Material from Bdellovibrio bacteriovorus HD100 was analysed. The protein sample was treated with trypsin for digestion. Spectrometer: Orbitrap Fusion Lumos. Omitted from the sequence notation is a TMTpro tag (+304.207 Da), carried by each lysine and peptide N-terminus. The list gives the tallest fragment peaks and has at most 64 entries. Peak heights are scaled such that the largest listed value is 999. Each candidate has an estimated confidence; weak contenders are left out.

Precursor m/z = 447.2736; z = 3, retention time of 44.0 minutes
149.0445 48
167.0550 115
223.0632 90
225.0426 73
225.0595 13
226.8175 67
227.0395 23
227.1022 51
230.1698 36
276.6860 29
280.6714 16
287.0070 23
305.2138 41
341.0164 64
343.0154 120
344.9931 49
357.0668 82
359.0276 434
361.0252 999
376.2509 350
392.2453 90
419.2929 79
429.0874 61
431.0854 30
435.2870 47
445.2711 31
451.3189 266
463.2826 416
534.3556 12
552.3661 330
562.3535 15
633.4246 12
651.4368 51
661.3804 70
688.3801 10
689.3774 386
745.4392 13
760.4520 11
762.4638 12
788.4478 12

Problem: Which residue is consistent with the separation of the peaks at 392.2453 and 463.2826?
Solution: Here the gap is 71.0373, a match for alanine (A) with its residue mass of 71.0371.

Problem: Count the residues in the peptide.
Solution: Peptide length = 7 residues.

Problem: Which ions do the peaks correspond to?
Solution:
ion	m/z
y2++	276.69
cleaved tag	305.21
b1	392.25
a2	435.29
b2-H2O	445.27
y1	451.32
b2	463.28
y2-H2O	534.36
y2	552.37
y3-H2O	633.42
y3	651.44
a4	661.38
b4	689.38
a5	760.45
y4-H2O	762.46
b5	788.45

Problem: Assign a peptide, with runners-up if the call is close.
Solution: {"SAPEVTK": "99%"}

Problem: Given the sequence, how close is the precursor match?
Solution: That is an error of -1.1 ppm, since the calculated m/z is 447.2741.

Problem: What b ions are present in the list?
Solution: b1, b2, b4 and b5.

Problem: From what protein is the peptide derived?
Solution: Putative phosphate regulon protein (Bd2761, Q6MJL4), residues 257 to 263.

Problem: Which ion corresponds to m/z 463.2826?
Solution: m/z 463.2826 is assigned as b2, that is, the first 2 residues (SA), charge 1+.